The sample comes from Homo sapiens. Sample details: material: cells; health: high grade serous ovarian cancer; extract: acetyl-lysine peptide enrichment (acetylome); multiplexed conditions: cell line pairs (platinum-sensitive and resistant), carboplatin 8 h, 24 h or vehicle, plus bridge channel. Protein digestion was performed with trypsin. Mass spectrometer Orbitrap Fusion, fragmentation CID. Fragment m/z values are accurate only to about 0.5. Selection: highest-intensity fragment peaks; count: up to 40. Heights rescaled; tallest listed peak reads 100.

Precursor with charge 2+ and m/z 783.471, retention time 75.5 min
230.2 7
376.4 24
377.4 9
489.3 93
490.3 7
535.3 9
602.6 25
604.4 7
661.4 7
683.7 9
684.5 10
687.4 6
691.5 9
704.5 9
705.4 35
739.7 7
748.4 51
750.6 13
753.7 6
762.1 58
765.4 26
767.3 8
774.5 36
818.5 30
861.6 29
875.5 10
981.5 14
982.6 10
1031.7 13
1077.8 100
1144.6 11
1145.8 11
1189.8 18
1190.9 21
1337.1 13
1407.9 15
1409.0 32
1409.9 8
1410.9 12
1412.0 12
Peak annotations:
376.4  y1
489.3  y2
490.3  y2+i
535.3  b3
604.4  y3
687.4  b4-18
691.5  y4
705.4  b4
748.4  y5
774.5  parent-18(2+)
818.5  b5
861.6  y6
875.5  b6
1031.7  y7
1077.8  b8
1189.8  y9
1190.9  b9
Peptide: (+229.16)-FGTK(+42.01)LGSDIK(+229.16)
Confidence: confident, 99%
Chemical formula: C66[13C]8H122N14[15N]2O20
Calculated mass: 1564.9230 Da
Explained intensity: 60%
Bonds covered: 8 of 9
Residues the ladder does not order: G2-T3